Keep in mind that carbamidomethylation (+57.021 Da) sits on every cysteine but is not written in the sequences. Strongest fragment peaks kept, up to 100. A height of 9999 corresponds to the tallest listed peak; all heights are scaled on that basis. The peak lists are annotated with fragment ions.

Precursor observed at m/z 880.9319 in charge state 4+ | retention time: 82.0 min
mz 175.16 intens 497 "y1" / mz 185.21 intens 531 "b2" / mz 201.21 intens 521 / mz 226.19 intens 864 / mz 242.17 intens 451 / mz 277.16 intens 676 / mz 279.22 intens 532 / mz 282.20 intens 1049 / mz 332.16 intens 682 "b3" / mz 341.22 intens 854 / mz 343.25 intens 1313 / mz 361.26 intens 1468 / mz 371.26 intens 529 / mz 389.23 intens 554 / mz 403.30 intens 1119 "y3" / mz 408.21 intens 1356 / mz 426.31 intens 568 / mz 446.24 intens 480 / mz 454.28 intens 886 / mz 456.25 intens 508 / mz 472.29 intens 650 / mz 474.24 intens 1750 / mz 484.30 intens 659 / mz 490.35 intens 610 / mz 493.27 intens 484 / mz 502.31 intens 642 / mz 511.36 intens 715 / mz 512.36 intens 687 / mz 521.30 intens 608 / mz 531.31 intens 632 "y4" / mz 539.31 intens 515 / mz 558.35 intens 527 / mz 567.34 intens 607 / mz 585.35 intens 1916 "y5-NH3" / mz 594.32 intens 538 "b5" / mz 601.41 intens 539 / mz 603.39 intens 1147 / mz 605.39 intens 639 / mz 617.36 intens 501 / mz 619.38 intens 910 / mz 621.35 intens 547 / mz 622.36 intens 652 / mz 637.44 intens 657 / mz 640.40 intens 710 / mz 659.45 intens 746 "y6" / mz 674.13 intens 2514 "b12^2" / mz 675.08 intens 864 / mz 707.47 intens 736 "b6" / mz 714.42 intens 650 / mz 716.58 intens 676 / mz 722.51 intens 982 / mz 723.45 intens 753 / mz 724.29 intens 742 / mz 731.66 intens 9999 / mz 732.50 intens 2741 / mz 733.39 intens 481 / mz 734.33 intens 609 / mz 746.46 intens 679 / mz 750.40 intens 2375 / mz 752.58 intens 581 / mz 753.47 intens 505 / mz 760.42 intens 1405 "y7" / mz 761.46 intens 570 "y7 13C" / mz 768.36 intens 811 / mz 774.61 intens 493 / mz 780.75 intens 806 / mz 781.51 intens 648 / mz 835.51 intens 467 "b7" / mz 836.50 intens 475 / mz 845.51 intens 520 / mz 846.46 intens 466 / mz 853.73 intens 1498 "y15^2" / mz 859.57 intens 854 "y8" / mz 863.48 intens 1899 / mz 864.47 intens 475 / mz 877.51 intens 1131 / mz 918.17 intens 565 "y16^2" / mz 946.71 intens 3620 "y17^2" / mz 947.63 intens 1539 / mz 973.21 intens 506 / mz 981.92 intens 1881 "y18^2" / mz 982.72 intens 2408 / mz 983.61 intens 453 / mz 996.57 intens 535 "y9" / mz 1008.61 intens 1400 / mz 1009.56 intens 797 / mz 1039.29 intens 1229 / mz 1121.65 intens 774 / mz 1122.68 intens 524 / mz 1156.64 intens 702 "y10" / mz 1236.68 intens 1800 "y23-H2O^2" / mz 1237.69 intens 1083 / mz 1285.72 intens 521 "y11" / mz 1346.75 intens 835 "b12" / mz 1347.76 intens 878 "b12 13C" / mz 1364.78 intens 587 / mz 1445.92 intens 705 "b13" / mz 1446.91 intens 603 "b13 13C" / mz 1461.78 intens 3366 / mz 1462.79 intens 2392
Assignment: SPFFDIKPVSIDVIAGESADFECHVTGAQPMR - near certain
Modifications: only the fixed ones; Precursor mass error: +5.2 ppm; Backbone bonds with an ion: 20 of 31; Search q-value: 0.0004; Protein match: Titin (TTN, Q8WZ42); Residues: 7197-7228; Precursor neutral mass: 3519.698 Da; Stretches of unproven order: S1-P2, F4-D5, P8-D12, S18-F21, G27-A28, P30-M31

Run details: The sample analysed here came from Homo sapiens. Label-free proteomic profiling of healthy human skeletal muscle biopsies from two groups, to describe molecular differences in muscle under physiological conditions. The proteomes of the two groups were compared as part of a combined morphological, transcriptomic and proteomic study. The sample: material: skeletal muscle biopsy; clinical group: healthy (no neuromuscular disorder); extract: whole tissue protein lysate, tryptic digest. Peptides were produced with trypsin as the protease. The instrument in this experiment was Orbitrap Fusion Lumos; ions were fragmented by HCD. Fragment tolerance: 0.5 m/z.